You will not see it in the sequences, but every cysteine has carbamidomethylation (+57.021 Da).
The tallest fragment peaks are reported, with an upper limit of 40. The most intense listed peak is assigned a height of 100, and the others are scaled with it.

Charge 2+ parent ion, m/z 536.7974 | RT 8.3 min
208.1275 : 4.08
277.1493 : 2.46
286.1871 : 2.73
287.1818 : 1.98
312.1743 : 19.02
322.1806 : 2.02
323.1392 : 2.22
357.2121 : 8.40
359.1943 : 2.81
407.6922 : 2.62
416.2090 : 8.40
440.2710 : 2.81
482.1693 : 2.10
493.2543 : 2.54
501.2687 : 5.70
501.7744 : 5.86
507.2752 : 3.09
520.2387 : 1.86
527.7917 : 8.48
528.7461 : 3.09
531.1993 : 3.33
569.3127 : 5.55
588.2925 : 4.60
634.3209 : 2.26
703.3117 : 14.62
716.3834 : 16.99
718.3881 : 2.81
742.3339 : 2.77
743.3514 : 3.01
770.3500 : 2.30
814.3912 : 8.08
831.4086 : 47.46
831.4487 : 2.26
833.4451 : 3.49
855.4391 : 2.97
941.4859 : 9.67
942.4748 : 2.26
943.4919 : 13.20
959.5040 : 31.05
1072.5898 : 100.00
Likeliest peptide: LKDFEHRK
Est. probability: 99%
Chemical formula: C48H77N15O13; Monoisotopic mass: 1071.5825 Da; Neutral mass: 1071.580 Da
Peak annotations:
208.1275 : 4.08 = unknown
277.1493 : 2.46 = unknown
286.1871 : 2.73 = y2-NH3
287.1818 : 1.98 = unknown
312.1743 : 19.02 = unknown
322.1806 : 2.02 = unknown
323.1392 : 2.22 = unknown
357.2121 : 8.40 = b3
359.1943 : 2.81 = unknown
407.6922 : 2.62 = y6-NH3++
416.2090 : 8.40 = y6++
440.2710 : 2.81 = y3
482.1693 : 2.10 = unknown
493.2543 : 2.54 = unknown
501.2687 : 5.70 = unknown
501.7744 : 5.86 = unknown
507.2752 : 3.09 = unknown
520.2387 : 1.86 = int(KDFE)
527.7917 : 8.48 = p-H2O++
528.7461 : 3.09 = unknown
531.1993 : 3.33 = unknown
569.3127 : 5.55 = y4
588.2925 : 4.60 = unknown
634.3209 : 2.26 = unknown
703.3117 : 14.62 = unknown
716.3834 : 16.99 = y5
718.3881 : 2.81 = unknown
742.3339 : 2.77 = unknown
743.3514 : 3.01 = unknown
770.3500 : 2.30 = unknown
814.3912 : 8.08 = y6-NH3
831.4086 : 47.46 = y6
831.4487 : 2.26 = unknown
833.4451 : 3.49 = unknown
855.4391 : 2.97 = unknown
941.4859 : 9.67 = y7-H2O
942.4748 : 2.26 = y7-NH3
943.4919 : 13.20 = unknown
959.5040 : 31.05 = y7
1072.5898 : 100.00 = p

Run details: Taxon: Caulobacter vibrioides NA1000. Recorded for this sample: strain: NA1000; medium: PYE. The peptides come from proteins digested with trypsin. For these measurements the instrument was timsTOF Pro.